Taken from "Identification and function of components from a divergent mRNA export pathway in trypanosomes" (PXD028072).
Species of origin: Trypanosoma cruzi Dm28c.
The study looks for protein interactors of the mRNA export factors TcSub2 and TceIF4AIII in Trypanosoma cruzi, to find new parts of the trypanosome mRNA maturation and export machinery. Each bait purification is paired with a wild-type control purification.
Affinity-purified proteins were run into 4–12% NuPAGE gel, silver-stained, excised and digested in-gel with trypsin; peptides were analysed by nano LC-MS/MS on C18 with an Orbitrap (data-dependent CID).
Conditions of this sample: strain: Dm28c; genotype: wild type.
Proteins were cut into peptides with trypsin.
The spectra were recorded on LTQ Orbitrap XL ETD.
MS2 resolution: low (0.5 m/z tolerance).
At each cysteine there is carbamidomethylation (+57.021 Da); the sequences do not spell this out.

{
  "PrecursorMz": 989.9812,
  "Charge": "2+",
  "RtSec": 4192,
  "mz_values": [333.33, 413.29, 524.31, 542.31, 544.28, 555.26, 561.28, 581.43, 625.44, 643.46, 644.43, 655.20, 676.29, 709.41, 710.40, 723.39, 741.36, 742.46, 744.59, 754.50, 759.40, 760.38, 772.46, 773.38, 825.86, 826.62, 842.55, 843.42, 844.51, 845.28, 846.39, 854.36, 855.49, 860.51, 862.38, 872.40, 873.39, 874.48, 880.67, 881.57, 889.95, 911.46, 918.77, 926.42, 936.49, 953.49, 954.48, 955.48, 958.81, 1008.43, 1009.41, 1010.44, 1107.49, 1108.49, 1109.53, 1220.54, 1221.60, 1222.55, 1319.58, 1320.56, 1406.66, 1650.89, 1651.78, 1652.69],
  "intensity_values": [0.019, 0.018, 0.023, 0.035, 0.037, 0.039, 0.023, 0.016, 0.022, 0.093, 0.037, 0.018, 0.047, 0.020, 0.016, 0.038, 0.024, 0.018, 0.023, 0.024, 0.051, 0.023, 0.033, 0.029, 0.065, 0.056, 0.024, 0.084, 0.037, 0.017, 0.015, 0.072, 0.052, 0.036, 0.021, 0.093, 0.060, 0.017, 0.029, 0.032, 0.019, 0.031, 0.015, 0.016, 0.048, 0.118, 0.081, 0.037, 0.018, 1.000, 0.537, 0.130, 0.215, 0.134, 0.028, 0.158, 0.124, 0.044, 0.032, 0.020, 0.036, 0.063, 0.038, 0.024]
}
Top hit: EAQPFSVLVPSNFDDWK [0.99]
Modifications: none
Chemical formula: C92H131N21O28
Calculated monoisotopic mass: 1977.9472 Da
Precursor mass error: +0.3 ppm
Backbone bonds with an ion: 7 of 16
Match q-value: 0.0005
Source protein: Calcium-transporting ATPase (TCDM_06126, V5BLM1)
Protein positions: 958-974
Measured neutral mass: 1977.948 Da
Stretches of unproven order: E1-Q3, P4-F5, S11-K17
Annotated peaks: y7 911.46 | y8 1008.43 | y9 1107.49 | y10 1220.54 | y11 1319.58 | y12 1406.66 | y14 1650.89 | y14 2+ 825.86 | b7 759.40 | b8 872.40 | b5-H2O 555.26 | b7-H2O 741.36 | b8-H2O 854.36 | b9-H2O 953.49 | b7 isotope 760.38 | b8 isotope 873.39 | y8 isotope 1009.41 | y9 isotope 1108.49 | y10 isotope 1221.60 | y11 isotope 1320.56 | y14 isotope 1651.78